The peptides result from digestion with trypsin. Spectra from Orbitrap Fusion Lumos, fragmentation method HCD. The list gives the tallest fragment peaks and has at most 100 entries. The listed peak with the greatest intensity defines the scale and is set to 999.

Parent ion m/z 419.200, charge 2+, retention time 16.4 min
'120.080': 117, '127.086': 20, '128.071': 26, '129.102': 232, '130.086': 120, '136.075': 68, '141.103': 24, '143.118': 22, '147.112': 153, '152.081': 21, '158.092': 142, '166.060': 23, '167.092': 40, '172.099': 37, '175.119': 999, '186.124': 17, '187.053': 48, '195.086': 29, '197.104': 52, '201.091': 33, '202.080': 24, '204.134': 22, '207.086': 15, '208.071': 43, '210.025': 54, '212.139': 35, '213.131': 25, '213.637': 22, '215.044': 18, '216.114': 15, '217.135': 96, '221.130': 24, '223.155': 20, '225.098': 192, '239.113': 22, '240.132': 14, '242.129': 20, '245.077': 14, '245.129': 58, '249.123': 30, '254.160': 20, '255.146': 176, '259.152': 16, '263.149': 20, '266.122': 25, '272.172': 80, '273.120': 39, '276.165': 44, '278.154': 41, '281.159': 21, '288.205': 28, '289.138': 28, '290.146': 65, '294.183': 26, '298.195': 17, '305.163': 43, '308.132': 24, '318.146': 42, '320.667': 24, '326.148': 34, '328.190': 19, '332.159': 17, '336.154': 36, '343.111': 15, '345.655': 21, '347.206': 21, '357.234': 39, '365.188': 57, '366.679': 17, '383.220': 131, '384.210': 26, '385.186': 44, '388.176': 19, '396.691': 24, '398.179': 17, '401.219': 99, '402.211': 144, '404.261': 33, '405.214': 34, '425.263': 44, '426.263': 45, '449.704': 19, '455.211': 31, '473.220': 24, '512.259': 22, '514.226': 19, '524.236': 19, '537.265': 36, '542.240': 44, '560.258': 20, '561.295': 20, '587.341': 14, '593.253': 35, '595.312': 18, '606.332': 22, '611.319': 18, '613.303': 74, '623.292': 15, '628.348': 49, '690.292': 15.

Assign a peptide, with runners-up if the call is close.
SHTFSMK (0.99)

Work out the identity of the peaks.
129.102 y1-18, 225.098 b2, 147.112 y1, 130.086 y1-17, 120.080 immonium F, 613.303 y5, 365.188 y3, 197.104 a2, 542.240 b5-18, 278.154 y2, 326.148 b3, 455.211 b4-18, 473.220 b4, 308.132 b3-18, 512.259 y4, 560.258 b5, 366.679 y6-18^2+, 207.086 b2-18

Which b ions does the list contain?
b2, b3, b4 and b5.